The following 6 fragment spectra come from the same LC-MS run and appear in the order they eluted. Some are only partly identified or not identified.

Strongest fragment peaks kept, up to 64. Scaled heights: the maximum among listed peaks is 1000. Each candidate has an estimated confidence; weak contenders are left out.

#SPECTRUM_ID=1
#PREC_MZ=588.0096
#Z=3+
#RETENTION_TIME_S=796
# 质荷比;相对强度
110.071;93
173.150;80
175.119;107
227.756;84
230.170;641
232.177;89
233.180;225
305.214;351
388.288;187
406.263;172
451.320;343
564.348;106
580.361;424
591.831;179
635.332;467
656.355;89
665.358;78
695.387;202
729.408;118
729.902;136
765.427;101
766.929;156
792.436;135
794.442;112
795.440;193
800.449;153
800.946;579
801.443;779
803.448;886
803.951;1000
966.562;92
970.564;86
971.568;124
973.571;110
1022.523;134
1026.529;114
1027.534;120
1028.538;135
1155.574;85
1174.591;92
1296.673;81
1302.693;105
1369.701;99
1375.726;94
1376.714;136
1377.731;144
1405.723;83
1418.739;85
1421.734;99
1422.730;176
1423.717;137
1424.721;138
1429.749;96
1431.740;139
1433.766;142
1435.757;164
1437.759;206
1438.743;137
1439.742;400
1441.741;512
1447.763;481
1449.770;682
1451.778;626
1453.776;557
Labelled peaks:
635.332 → b3
580.361 → y2
305.214 → cleaved tag
451.320 → y1
695.387 → y3
591.831 → b5^2
406.263 → b1
564.348 → y4^2
656.355 → b6^2
Call: (tmtpro)-TNDK(tmtpro)DEK(tmtpro)
Confidence in the match: 0.90
Modifications: a TMTpro tag on the N-terminus, a TMTpro tag on K4 and a TMTpro tag on K7
Molecular formula: C57[13C]21H131N13[15N]6O25
Cleavages seen: 5 of 6
Source protein: Serrate RNA effector molecule homolog (SRRT, Q9BXP5)
Residues: 302-308

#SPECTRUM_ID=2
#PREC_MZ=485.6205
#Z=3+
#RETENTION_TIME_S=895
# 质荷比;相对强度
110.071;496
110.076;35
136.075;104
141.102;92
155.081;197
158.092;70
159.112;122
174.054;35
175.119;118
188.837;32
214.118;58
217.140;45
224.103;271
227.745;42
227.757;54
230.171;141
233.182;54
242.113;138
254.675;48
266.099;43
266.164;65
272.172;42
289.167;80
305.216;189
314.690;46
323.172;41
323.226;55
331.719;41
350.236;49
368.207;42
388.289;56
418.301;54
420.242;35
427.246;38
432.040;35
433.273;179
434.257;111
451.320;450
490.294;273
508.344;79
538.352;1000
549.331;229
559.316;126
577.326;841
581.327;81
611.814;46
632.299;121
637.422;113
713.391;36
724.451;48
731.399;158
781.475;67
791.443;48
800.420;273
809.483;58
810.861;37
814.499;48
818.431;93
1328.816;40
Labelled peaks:
538.352 → y2
577.326 → b3
451.320 → y1
800.420 → b6-18
490.294 → b2
224.103 → int. GSP-18
549.331 → a3
155.081 → int. PG
305.216 → cleaved tag
433.273 → b1
731.399 → b5
242.113 → int. GSP
559.316 → b3-18
637.422 → y3
818.431 → b6
781.475 → y5
724.451 → y4
713.391 → b5-18
Call: (tmtpro)-QGSPGSVSK(tmtpro)
Confidence in the match: 0.99
Modifications: a TMTpro tag on the N-terminus and a TMTpro tag on K9
Molecular formula: C50[13C]14H109N13[15N]4O20
Cleavages seen: 8 of 8
Source protein: Insulin-like growth factor 2 mRNA-binding protein 3 (IGF2BP3, O00425)
Residues: 182-190

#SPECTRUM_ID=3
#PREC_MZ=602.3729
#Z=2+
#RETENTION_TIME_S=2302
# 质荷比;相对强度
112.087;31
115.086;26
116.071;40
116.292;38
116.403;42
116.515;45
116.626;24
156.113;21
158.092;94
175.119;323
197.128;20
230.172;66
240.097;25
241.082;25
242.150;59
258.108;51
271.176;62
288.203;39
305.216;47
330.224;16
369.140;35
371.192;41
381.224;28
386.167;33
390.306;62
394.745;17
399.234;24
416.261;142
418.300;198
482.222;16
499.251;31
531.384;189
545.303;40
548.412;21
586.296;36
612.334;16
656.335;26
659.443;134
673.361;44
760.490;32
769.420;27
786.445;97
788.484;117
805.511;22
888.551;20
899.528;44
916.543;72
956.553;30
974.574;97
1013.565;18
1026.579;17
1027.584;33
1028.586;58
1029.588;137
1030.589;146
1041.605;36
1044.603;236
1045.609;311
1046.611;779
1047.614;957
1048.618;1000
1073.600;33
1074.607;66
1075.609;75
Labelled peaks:
175.119 → y1
418.300 → b1
531.384 → b2
416.261 → y3
659.443 → b3
788.484 → b4
786.445 → y6
158.092 → y1-17
916.543 → b5
390.306 → a1
271.176 → y2-17
305.216 → cleaved tag
673.361 → y5
371.192 → int. LQE
545.303 → y4
288.203 → y2
386.167 → int. QEQ
760.490 → a4
112.087 → R-17 immonium
499.251 → int. LQEQ
769.420 → y6-17
656.335 → y5-17
399.234 → y3-17
888.551 → a5
Call: (tmtpro)-LLQEQLR
Confidence in the match: 0.60
Not ruled out: (tmtpro)-LIQEQLR (confidence 0.35)

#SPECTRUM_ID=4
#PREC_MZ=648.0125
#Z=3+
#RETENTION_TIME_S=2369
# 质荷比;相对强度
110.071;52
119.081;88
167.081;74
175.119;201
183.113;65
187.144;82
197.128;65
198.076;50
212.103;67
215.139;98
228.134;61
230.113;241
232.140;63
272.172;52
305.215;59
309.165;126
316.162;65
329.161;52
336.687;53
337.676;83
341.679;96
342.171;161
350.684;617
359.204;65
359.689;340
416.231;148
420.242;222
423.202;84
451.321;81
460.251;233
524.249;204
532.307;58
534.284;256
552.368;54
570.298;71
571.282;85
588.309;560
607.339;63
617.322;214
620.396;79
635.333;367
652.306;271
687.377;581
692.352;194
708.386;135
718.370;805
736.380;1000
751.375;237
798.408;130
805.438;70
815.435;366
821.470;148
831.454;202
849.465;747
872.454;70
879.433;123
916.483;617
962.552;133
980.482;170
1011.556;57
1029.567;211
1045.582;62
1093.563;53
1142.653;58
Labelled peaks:
736.380 → b4
718.370 → b4-18
849.465 → b5
916.483 → y8-64
687.377 → y6-64
588.309 → y5-64
635.333 → b3
815.435 → y7-64
652.306 → y5
534.284 → b2
230.113 → int. TQ
751.375 → y6
460.251 → y4-64
420.242 → b1
617.322 → b3-18
1029.567 → y9-64
524.249 → y4
831.454 → b5-18
175.119 → y1
980.482 → y8
821.470 → a5
708.386 → a4
962.552 → b6
879.433 → y7
215.139 → int. TL
423.202 → y3
187.144 → int. TL-28
212.103 → y3^2
197.128 → int. TL-18
359.204 → y3-64
607.339 → a3
1045.582 → b7-18
228.134 → int. QV
305.215 → cleaved tag
1142.653 → y10-64
1093.563 → y9
Call: (tmtpro)-DNTTLLTQVQTTM(ox)R
Confidence in the match: 0.99
Modifications: a TMTpro tag on the N-terminus and oxidation on M13
Molecular formula: C74[13C]7H141N21[15N]2O29S
Cleavages seen: 12 of 13
Source protein: Dynactin subunit 2 (DCTN2, Q13561)
Residues: 366-379

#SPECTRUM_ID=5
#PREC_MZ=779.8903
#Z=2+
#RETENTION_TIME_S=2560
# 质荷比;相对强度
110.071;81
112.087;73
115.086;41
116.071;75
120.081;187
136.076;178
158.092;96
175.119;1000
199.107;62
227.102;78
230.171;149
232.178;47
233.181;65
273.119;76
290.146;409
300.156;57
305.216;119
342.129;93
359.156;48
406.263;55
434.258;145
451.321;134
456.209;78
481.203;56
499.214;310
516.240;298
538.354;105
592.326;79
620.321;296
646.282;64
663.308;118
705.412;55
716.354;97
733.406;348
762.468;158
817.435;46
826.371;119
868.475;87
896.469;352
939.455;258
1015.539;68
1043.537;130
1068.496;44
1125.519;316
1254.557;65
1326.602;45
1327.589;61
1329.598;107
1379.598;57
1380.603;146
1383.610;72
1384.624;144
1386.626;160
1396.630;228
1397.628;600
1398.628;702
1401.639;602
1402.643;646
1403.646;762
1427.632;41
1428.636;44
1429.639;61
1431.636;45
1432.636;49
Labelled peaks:
175.119 → y1
290.146 → y2
896.469 → b5
733.406 → b4
1125.519 → y9
499.214 → y4-17
516.240 → y4
620.321 → b3
939.455 → y7
120.081 → F immonium
136.076 → Y immonium
434.258 → b1
1043.537 → b6
305.216 → cleaved tag
826.371 → y6
663.308 → y5
158.092 → y1-17
342.129 → int. PED
868.475 → a5
592.326 → a3
227.102 → int. PE
273.119 → y2-17
112.087 → R-17 immonium
1015.539 → a6
646.282 → y5-17
199.107 → int. PE-28
300.156 → int. GEL
406.263 → a1
705.412 → a4
1068.496 → y8
Call: (tmtpro)-EGELYFPEDR
Confidence in the match: 0.99
Modifications: a TMTpro tag on the N-terminus
Molecular formula: C64[13C]7H104N14[15N]2O23
Cleavages seen: 8 of 9
Source protein: TAF6-like RNA polymerase II p300/CBP-associated factor-associated factor 65 kDa subunit 6L (TAF6L, Q9Y6J9)
Residues: 96-105

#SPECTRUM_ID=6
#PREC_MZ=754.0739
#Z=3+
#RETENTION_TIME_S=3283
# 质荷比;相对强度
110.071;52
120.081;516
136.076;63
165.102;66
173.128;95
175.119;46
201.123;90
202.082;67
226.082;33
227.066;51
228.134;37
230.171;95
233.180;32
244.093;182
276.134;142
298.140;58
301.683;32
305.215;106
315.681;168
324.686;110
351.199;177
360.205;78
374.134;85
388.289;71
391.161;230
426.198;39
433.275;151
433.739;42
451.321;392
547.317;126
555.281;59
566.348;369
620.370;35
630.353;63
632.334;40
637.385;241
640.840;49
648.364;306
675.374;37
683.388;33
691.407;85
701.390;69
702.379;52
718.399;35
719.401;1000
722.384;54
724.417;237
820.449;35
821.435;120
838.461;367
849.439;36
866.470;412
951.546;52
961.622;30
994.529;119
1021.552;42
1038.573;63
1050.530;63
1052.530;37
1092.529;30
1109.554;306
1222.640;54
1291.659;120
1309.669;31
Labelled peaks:
719.401 → b4
120.081 → F immonium
866.470 → b5
451.321 → y1
566.348 → y2
838.461 → y5
1109.554 → b7
648.364 → b3
637.385 → y3
724.417 → y4
391.161 → int. FQD
244.093 → int. QD
433.275 → b1
276.134 → int. FQ
547.317 → b2
1291.659 → b9-18
821.435 → y5-17
994.529 → b6
305.215 → cleaved tag
173.128 → int. LS-28
201.123 → int. LS
691.407 → a4
701.390 → b4-18
202.082 → int. NS
630.353 → b3-18
1038.573 → y7
1222.640 → b8
951.546 → y6
702.379 → b4-17
1021.552 → y7-17
228.134 → int. IN
849.439 → b5-17
820.449 → y5-18
620.370 → a3
1309.669 → b9
1092.529 → b7-17
Call: (tmtpro)-QNTAFQDLSINSADK(tmtpro)
Confidence in the match: 0.99
Modifications: a TMTpro tag on the N-terminus and a TMTpro tag on K15
Molecular formula: C85[13C]14H160N22[15N]4O33
Cleavages seen: 14 of 14
Source protein: Outer kinetochore KNL1 complex subunit KNL1 (KNL1, Q8NG31)
Residues: 394-408

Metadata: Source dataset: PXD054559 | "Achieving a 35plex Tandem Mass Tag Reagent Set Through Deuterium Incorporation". Species sampled: Homo sapiens. Cell lysis in 8 M urea/EPPS, reduction (TCEP), alkylation (iodoacetamide), chloroform-methanol precipitation, Lys-C/trypsin digestion, TMTpro/TMTproD labelling with bridge channel, pooling, Sep-Pak desalting; Orbitrap Exploris 480 / Eclipse LC-MS/MS. Sample conditions: material: cells. The digesting enzyme was trypsin. Note that fragmentation was by HCD.